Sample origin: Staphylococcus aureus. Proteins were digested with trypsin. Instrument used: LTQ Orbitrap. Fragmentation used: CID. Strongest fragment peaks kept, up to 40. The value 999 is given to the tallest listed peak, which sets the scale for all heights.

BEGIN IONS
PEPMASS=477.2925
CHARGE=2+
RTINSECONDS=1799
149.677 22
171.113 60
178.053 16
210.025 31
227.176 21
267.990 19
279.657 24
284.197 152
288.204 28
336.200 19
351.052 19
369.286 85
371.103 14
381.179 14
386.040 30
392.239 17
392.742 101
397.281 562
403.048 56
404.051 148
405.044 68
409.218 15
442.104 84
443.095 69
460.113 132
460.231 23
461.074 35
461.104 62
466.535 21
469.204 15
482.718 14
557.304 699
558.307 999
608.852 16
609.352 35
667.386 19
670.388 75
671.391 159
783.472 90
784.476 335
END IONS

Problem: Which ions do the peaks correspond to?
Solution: y2 +IR at 288.204 | y5 +PGD at 557.304 | y6 +I at 670.388 | y7 +L at 783.472 | y7++ at 392.239 | b2 +AV at 171.113 | b3 +L at 284.197 | b4 +I at 397.281 | a4 at 369.286

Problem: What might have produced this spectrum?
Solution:
#1 AVLIPGDIR, probability 0.98

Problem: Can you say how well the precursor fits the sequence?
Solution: Calculated m/z 477.2926 implies an error of -0.1 ppm.

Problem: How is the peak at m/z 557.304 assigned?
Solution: Assignment for m/z 557.304: y5, i.e. the last 5 residues (PGDIR), charge 1+.